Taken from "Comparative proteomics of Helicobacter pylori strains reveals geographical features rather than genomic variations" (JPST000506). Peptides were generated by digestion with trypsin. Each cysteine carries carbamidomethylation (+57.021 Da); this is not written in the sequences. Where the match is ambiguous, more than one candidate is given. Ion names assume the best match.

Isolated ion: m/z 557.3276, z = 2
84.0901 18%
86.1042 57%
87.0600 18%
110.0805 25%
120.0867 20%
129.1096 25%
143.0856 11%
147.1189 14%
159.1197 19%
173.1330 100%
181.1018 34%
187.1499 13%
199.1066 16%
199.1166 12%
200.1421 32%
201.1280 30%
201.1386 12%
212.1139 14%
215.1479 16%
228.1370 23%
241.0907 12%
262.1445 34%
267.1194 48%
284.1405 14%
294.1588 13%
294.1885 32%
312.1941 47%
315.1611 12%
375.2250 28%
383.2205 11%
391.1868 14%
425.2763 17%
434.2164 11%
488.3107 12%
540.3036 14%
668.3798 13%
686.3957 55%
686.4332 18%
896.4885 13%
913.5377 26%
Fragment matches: 262.1445: y2 +DK, 375.2250: y3 +L, 488.3107: y4 +L, 686.3957: y6 +PT, 913.5377: y8 +NL, 201.1280: b2 +SL, 315.1611: b3 +N, 668.3798: y6-H2O, 896.4885: y8-NH3, 173.1330: a2, 312.1941: internal-LPT, 425.2763: internal-LPTL, 540.3036: internal-PTLLD
Peptide call: SLNLPTLLDK - very high, 99%
Elemental formula: C50H88N12O16; Share of listed intensity explained: 42%; Bond coverage: 6 of 9; Residues whose order the peaks leave open: S1-L2, P5-T6, D9-K10